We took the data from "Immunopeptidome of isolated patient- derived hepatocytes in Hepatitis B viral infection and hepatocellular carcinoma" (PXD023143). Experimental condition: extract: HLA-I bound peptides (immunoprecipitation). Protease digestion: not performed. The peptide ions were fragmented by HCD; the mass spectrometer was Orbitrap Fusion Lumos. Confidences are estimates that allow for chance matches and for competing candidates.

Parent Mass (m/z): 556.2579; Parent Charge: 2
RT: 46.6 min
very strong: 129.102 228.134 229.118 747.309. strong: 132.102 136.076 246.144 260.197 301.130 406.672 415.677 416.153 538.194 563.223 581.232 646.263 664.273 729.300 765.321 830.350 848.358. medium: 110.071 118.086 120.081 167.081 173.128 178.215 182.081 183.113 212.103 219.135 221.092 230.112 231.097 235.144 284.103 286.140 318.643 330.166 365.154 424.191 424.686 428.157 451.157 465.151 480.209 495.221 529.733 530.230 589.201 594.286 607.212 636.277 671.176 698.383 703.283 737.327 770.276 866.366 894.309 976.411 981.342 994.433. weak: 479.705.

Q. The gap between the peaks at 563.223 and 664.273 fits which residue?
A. Observed 101.050, residue mass 101.048, matched to threonine (T).

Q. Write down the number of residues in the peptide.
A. Residues: 9.

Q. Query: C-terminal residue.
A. Valine, symbol V.

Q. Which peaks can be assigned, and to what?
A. immonium H (110.071) | y1 (118.086) | immonium F (120.081) | immonium Y (136.076) | TQ-H2O internal (212.103) | y2-H2O (228.134) | y2-NH3 (229.118) | TQ internal (230.112) | y2 (246.144) | b2 (301.130) | y3-NH3 (330.166) | b3 (416.153) | b7-H2O^2 (424.686) | b4 (563.223) | a5 (636.277) | b5-H2O (646.263) | b5 (664.273) | a6 (737.327) | b6-H2O (747.309) | b6 (765.321) | b7-H2O (848.358) | b7 (866.366) | b8-H2O (976.411) | b8 (994.433)

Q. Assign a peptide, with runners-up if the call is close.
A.
- YHDFTTTQV, near certain, 99%

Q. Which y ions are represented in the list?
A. y1 and y2.

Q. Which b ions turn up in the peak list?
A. b2, b3, b4, b5, b6, b7 and b8.

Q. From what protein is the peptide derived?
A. Amino acid transporter heavy chain SLC3A1 (SLC3A1, Q07837), residues 347 to 355.

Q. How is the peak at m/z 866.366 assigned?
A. m/z 866.366 corresponds to b7, i.e. the first 7 residues (YHDFTTT), charge 1+.